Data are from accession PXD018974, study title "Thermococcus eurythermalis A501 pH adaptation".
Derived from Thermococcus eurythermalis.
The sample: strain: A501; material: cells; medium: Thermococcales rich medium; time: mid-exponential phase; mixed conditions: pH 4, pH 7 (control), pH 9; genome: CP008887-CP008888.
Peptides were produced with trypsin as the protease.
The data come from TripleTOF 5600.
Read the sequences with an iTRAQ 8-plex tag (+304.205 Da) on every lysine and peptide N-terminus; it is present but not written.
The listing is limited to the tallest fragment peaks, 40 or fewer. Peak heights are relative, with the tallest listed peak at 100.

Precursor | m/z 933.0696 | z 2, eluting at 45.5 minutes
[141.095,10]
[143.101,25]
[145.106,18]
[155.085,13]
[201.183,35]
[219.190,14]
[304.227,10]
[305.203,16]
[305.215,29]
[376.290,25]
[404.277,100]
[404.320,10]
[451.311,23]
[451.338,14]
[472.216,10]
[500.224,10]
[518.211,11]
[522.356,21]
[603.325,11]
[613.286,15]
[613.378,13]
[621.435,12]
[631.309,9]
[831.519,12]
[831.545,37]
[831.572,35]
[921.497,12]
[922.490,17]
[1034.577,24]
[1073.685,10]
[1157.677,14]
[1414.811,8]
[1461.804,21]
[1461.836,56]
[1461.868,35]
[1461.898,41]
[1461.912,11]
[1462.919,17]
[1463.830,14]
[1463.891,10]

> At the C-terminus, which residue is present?
Residue: lysine (K).

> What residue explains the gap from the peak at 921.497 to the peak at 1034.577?
For a gap of 113.080, the match is leucine or isoleucine (L/I), with residue mass 113.084.

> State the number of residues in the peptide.
Peptide length = 12 residues.

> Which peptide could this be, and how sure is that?
VPGSFEIPLVAK
Posterior probability: 0.99

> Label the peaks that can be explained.
305.215,tag ion
376.290,a1
404.277,b1
451.311,y1
522.356,y2
621.435,y3
631.309,internal PGSFEI
831.572,y5
921.497,b6
1034.577,b7
1073.685,y7
1414.811,b11
1461.868,y11

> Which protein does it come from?
6,7-dimethyl-8-ribityllumazine synthase (ribH, A0A097QVQ8), residues 53 to 64.

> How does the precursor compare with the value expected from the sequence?
Taking 933.0714 as the calculated m/z, the error equals -2.0 ppm.

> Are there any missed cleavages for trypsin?
Missed sites: 0.

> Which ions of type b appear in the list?
b1, b6, b7 and b11.